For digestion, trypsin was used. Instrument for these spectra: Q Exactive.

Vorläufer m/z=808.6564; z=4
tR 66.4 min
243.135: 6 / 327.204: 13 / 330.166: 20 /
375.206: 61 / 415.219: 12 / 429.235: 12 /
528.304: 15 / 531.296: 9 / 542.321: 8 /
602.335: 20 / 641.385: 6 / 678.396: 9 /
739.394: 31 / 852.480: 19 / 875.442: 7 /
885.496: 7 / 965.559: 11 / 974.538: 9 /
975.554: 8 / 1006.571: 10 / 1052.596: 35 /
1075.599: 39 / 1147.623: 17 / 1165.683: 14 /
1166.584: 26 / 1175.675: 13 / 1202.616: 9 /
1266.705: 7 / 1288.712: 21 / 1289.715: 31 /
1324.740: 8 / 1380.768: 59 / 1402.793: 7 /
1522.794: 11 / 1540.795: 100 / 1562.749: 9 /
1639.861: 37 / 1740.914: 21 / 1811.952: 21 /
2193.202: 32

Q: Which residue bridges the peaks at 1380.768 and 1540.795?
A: The residue mass of cysteine (C) with carbamidomethylation is 160.031, which matches the gap of 160.027.

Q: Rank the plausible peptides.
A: VVSEILESNGSSSMATVC[Carbamidomethyl]GGTLSLLHAGVPMK (prob. 99%)

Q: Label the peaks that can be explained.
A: 243.135 -> internal EI, 330.166 -> internal SEI, 375.206 -> y3, 415.219 -> b4, 429.235 -> internal VSEI, 528.304 -> b5, 531.296 -> y5, 602.335 -> y6, 641.385 -> b6, 739.394 -> y7, 852.480 -> y8, 965.559 -> y9, 1052.596 -> y10, 1165.683 -> y11, 1380.768 -> y14, 1522.794 -> y15-18, 1540.795 -> y15, 1639.861 -> y16, 1740.914 -> y17, 1811.952 -> y18

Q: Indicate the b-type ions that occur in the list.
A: b4, b5 and b6.